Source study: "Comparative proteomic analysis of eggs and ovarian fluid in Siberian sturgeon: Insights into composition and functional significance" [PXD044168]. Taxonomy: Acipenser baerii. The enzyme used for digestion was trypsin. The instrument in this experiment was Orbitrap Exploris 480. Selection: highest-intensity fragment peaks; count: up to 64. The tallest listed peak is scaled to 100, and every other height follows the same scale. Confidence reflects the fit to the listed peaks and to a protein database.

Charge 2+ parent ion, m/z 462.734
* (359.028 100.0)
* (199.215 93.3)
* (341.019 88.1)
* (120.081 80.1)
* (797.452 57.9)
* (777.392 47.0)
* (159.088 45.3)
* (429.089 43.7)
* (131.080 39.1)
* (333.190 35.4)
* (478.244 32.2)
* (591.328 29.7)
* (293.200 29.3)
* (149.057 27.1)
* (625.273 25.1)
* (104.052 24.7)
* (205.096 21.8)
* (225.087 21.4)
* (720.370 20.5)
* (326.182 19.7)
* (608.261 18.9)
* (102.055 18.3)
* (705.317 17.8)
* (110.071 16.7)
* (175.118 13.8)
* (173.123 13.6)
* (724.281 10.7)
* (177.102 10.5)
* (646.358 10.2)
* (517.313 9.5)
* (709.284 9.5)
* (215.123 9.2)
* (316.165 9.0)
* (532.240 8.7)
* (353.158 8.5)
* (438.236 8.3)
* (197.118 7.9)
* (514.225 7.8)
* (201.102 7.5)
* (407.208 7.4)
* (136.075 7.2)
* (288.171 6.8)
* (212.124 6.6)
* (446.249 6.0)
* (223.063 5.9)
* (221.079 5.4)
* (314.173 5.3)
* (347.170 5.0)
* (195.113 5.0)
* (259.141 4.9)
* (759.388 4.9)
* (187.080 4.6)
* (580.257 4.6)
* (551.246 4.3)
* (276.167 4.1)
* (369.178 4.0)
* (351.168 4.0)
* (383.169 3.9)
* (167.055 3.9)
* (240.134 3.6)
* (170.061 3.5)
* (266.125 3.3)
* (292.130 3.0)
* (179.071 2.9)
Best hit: FGELAMTR
Reliability: 0.99
Also possible: none close
Elemental formula: C40H65N11O12S | Monoisotopic mass: 923.4535 Da | Bond coverage: 7 of 7 | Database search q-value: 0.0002 | Measured neutral mass: 923.453 Da
Peak annotations:
102.055 → immonium E
104.052 → immonium M
120.081 → immonium F
175.118 → y1
177.102 → a2
205.096 → b2
259.141 → y2-NH3
276.167 → y2
314.173 → internal ELA
407.208 → y3
478.244 → y4
591.328 → y5
720.370 → y6
759.388 → y7-H2O
777.392 → y7
Probably mixed in: SASHQNIEAIWK/3 at m/z 461.91, with y2 333.190, b4 383.169, y4 517.313, b6 625.273, y5 646.358